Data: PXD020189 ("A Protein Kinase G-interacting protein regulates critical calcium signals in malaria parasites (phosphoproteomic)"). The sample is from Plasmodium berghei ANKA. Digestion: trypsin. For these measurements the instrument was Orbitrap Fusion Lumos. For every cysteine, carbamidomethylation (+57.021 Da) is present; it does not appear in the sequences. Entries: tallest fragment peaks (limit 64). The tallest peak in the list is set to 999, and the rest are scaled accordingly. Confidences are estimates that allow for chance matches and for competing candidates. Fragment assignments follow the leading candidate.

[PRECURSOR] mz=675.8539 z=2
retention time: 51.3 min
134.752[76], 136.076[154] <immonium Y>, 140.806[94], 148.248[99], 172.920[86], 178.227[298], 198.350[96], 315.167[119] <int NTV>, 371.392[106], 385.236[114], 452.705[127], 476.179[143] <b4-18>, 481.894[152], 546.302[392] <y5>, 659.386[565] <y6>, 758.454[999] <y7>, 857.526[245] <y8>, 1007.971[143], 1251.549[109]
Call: YDNTVVISNIGR (prob. 90%)
Modifications: none
Share of listed intensity explained: 64%
Bond coverage: 4 of 11
Observed mass: 1349.693 Da